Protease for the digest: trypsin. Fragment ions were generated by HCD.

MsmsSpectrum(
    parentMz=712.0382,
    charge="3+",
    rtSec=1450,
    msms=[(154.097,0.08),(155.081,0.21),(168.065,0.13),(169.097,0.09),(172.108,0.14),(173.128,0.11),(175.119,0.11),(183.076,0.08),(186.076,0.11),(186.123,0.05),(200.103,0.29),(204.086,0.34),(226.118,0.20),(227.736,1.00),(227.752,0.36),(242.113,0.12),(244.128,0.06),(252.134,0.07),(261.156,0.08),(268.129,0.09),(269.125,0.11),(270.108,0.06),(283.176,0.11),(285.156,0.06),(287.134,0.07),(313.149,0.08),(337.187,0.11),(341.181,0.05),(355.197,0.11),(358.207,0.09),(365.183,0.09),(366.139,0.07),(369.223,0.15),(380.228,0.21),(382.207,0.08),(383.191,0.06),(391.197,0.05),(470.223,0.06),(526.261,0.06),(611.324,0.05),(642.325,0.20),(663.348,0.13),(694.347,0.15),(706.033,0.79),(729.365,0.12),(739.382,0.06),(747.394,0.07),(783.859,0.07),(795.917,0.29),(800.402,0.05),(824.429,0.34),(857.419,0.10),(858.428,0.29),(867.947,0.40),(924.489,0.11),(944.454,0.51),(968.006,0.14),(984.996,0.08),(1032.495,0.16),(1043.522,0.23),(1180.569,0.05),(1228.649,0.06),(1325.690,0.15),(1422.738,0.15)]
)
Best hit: QASISGPAPPK[Carbamidomethyl]VSGASPGGQQR (0.90)
Mods: carbamidomethylation on K11 | Calculated mass: 2133.0927 Da | Mass error: +0.0 ppm | Matched intensity: 63% | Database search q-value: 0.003 | Neutral mass: 2133.093 Da | Order not fixed by the main ion series: Q1-A2, P17-Q21
Fragment ions: y1 (175.12), y6 (642.33), y7 (729.37), y7++ (365.18), y8 (800.40), y9 (857.42), y10 (944.45), y11 (1043.52), y12 (1228.65), y13 (1325.69), y13++ (663.35), y14 (1422.74), y15++ (747.39), y16++ (795.92), y17++ (824.43), y18++ (867.95), y19++ (924.49), y20++ (968.01), b2 (200.10), b3 (287.13), b2-NH3 (183.08), b3-H2O (269.13), b3-NH3 (270.11), b4-H2O (382.21), b4-NH3 (383.19), b5-NH3 (470.22), b6-H2O (526.26), b8-H2O (694.35), a2 (172.11), prec-H2O+++ (706.03), internal-GP (155.08), internal-PA (169.10), internal-GPA (226.12), internal-SGP (242.11), internal-VSG (244.13), internal-PK[Carbamidomethyl] (283.18), internal-SGPA (313.15), internal-ISGP (355.20), internal-PPK[Carbamidomethyl] (380.23)